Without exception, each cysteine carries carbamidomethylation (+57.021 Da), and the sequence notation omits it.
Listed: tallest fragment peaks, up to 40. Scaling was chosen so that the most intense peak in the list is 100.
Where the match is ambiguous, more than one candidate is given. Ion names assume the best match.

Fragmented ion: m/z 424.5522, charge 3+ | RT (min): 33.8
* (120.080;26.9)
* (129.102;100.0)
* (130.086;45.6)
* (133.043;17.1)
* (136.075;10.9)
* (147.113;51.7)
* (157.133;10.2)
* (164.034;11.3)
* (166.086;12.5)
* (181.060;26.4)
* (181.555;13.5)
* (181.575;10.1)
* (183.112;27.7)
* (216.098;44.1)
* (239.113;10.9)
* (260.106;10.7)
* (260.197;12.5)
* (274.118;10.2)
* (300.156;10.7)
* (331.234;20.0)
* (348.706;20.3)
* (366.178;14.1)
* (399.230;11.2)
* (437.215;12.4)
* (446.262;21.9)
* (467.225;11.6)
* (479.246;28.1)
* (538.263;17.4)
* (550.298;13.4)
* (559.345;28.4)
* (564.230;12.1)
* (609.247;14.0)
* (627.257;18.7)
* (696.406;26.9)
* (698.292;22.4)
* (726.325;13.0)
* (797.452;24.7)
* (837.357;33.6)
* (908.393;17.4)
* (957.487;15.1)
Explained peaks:
mz,ion
129.10,y1-H2O
147.11,y1
130.09,y1-NH3
216.10,b2
559.35,y5
479.25,y8 2+
696.41,y6
797.45,y7
446.26,y4
348.71,y6 2+
331.23,y3
133.04,C(cam) immonium
957.49,y8
366.18,HLD internal
260.20,y2
437.22,HLDA internal
467.23,THLD internal
399.23,y7 2+
239.11,TH internal
260.11,VC internal
300.16,LDA internal
Best hit: SQVCTHLDALK (prob. 99%)
Modifications: only the fixed ones | Molecular formula: C53H90N16O18S | Theoretical neutral mass: 1270.6340 Da | Mass error: +0.6 ppm | Matched intensity: 63% | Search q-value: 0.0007 | Source protein: Adenylate kinase isoenzyme 1 (AK1, P00568) | Location: 184-194 | Organism: Homo sapiens | Measured neutral mass: 1270.635 Da | Order not shown by the fragments: S1-Q2

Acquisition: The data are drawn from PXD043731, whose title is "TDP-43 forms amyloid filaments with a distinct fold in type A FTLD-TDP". Origin (species): Homo sapiens. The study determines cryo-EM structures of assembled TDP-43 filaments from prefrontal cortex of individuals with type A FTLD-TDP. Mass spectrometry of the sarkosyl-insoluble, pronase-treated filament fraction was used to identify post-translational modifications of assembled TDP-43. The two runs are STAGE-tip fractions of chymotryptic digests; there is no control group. Sarkosyl-insoluble, pronase-treated TDP-43 filaments dissolved in HFIP, reduced, alkylated, chymotrypsin-digested, STAGE-tip fractionated; nanoLC C18 (HSS T3) on Orbitrap Eclipse, DDA HCD MS2. Proteins were cut into peptides with chymotrypsin. The instrument in this experiment was Orbitrap Eclipse; ions were fragmented by HCD.